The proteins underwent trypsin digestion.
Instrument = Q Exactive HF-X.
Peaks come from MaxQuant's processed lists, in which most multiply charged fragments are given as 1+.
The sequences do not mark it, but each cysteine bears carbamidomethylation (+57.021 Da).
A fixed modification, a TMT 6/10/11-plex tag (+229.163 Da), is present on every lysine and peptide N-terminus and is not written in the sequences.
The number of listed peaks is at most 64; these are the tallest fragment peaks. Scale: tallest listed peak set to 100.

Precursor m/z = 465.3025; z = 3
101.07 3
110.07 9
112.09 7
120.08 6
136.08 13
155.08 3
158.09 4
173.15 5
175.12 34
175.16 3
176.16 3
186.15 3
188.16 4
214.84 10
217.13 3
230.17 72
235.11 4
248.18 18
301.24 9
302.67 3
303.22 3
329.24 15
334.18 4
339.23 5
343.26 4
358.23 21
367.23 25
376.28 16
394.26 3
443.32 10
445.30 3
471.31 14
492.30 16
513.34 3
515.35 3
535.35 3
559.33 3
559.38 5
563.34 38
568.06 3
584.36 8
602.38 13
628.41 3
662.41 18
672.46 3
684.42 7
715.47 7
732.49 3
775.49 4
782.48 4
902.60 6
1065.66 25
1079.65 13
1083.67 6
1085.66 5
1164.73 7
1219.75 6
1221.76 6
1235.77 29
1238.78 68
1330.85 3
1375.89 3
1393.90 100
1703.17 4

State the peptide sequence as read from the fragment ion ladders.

Taking the precursor at m/z 465.3025 with its charge of 3+, we get a neutral mass of 1392.886 Da.

The y-ion series, read from the C-terminus, with a start of 19.018 (water plus a proton):
y1 175.12: +156.10 = R
y(n) 732.49: +557.37 = a gap, left open
y(n) 902.60: +170.11 = a gap consistent with A + V, or G + L/I
y(n) 1065.66: +163.06 = Y
From the last y ion to the whole peptide (MH+): 328.23 = V with the terminal +229.16

Start at 1.007 (a proton) and follow the b series from the N-terminus:
b1 329.24: +328.23 = V with the terminal +229.16
b2 492.30: +163.06 = Y
b3 563.34: +71.04 = A
b4 662.41: +99.07 = V
b5 775.49: +113.08 = L/I
From the last b ion up to MH+ less water: 600.39 = a gap, left open

The complement of y 175.12 lies 444.29 from b 775.49: a gap consistent with K(+229.16) + S

From these steps alone: VYAVL[444.29]R. L is written for L/I.

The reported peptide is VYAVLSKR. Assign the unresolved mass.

Gap 444.29 -> SK[TMT6plex] (444.290)
Calculated mass 1392.886 Da; observed 1392.886 Da.

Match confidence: very high, 99%
Peak labels: 1393.90 -> precursor; 230.17 -> cleaved tag; 563.34 -> b3; 175.12 -> y1; 1065.66 -> y7; 662.41 -> b4; 492.30 -> b2; 329.24 -> b1; 602.38 -> y3-NH3; 136.08 -> immonium Y; 301.24 -> a1; 715.47 -> y4-NH3; 112.09 -> immonium R-NH3; 902.60 -> y6; 158.09 -> y1-NH3; 775.49 -> b5; 334.18 -> int YAV; 535.35 -> a3; 515.35 -> y2-NH3; 732.49 -> y4